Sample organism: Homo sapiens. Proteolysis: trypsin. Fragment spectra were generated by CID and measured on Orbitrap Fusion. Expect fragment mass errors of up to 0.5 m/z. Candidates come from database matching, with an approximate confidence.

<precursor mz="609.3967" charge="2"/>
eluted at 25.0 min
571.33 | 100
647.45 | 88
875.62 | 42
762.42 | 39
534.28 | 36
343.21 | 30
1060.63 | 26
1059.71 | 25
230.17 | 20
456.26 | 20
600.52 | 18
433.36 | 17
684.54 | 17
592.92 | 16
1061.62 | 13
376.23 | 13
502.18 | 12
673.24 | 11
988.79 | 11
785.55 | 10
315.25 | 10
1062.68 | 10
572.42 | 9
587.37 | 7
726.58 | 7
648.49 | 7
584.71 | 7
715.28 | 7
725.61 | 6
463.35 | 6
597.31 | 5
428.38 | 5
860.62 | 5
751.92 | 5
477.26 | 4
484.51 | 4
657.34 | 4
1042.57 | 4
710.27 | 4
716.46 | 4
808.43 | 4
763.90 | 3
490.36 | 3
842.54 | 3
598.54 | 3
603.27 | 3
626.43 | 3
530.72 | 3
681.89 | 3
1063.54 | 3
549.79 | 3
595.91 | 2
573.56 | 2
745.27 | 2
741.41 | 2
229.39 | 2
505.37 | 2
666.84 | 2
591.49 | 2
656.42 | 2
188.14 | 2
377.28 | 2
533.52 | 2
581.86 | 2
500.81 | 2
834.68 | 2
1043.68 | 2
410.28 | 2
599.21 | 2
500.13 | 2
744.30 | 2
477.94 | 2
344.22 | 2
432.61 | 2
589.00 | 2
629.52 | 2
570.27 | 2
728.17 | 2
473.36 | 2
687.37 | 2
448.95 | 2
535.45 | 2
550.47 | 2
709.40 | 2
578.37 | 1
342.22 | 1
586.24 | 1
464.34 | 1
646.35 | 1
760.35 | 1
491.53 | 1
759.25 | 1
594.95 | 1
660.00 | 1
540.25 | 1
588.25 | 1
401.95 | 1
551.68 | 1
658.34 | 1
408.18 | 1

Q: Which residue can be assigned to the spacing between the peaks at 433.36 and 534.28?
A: Observed 100.92, residue mass 101.05, matched to threonine (T).

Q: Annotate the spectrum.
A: 376.23 y1 +K[TMT6plex]; 433.36 y2 +G; 534.28 y3 +T; 647.45 y4 +I; 762.42 y5 +D; 875.62 y6 +I; 343.21 b1 +[TMT6plex]-L; 456.26 b2 +I; 571.33 b3 +D; 684.54 b4 +I; 785.55 b5 +T; 842.54 b6 +G; 315.25 a1; 428.38 a2; 656.42 a4; 600.52 precursor-H2O^2; 377.28 y1 iso1; 535.45 y3 iso1; 572.42 b3 iso1; 648.49 y4 iso1

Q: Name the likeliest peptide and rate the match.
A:
1. [TMT6plex]-LIDITGK[TMT6plex] 99%

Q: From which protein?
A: Ubiquitin-associated protein 2-like (UBAP2L, Q14157), residues 57 to 63.